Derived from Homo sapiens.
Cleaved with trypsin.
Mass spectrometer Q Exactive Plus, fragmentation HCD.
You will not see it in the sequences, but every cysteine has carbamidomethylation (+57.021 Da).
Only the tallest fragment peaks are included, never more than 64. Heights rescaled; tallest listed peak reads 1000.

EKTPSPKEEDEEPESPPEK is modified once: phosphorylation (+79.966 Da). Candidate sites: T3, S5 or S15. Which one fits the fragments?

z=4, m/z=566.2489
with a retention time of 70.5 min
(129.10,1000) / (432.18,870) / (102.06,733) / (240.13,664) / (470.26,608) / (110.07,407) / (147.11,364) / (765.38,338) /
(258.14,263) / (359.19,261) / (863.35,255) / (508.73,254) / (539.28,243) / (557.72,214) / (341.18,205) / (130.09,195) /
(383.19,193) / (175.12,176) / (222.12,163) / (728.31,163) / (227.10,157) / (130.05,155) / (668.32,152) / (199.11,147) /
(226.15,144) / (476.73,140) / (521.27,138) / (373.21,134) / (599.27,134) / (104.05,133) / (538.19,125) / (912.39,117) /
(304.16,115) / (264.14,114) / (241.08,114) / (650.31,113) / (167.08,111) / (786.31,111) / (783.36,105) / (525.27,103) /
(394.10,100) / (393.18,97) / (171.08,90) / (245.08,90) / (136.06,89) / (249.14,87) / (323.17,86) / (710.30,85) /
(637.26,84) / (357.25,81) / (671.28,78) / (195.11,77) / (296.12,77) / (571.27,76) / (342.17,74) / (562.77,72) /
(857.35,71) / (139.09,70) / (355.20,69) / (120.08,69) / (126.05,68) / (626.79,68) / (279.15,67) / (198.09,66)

S15, not S5, is consistent with y_7 2+ at 432.18, y_5 at 637.26 and y_7 at 863.35. The signal assigned to b_3 at 359.19, y_7 2+ at 432.18 and y_7 at 863.35 is compatible with S15 and not with T3. The modification resides on S15; written in full, EKTPSPKEEDEEPES[+79.9663]PPEK.

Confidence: 99%
Interpreted peaks: 102.06 [a_1], 129.10 [y_1-H2O], 130.09 [y_1-NH3], 147.11 [y_1], 195.11 [int(PP)], 199.11 [int(TP)], 226.15 [int(PK)], 227.10 [int(EP)], 240.13 [b_2-H2O], 245.08 [int(ED)], 258.14 [b_2], 341.18 [b_3-H2O], 342.17 [b_3-NH3], 355.20 [y_3-H2O], 359.19 [b_3], 373.21 [y_3], 383.19 [y_7-H3PO4 2+], 394.10 [int(PES[+79.9663])], 432.18 [y_7 2+], 470.26 [y_4], 525.27 [b_5-H2O], 539.28 [y_5-H3PO4], 571.27 [b_10 2+], 599.27 [int(PKEED)], 626.79 [b_11-H2O 2+], 637.26 [y_5], 668.32 [y_6-H3PO4], 728.31 [int(PKEEDE)], 765.38 [y_7-H3PO4], 863.35 [y_7]